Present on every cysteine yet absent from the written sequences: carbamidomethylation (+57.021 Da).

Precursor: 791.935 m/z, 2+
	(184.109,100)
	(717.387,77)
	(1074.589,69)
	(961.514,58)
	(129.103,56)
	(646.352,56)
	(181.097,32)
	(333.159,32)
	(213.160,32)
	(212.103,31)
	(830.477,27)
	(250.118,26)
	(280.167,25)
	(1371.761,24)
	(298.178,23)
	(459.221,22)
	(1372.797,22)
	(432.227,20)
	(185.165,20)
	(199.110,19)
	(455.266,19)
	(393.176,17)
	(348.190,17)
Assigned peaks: y4 (348.190) | y7 +GLQ (646.352) | y8 +A (717.387) | y9 +L (830.477) | y10 +M (961.514) | y11 +I (1074.589) | y14 +PTV (1371.761) | b2 +NP (212.103) | y1-H2O (129.103) | y5-NH3 (459.221) | b4-NH3 (393.176) | a2 (184.109) | int. PT-H2O (181.097) | int. VI-CO (185.165) | int. PT (199.110) | int. VI (213.160) | int. PTV-H2O (280.167) | int. PTV (298.178)
Best match: NPPTVIMLAGLQGSGK - high, 90%
Mods: none | Elemental formula: C69H119N19O21S | Calculated monoisotopic mass: 1581.8549 Da | Share of listed intensity explained: 86% | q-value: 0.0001 | Measured neutral mass: 1581.855 Da

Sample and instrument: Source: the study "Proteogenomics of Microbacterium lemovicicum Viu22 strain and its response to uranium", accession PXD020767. The material is from Microbacterium sp. LEw-1055. Sample conditions: strain: Viu22. The peptides come from proteins digested with trypsin. Recorded on Q Exactive HF.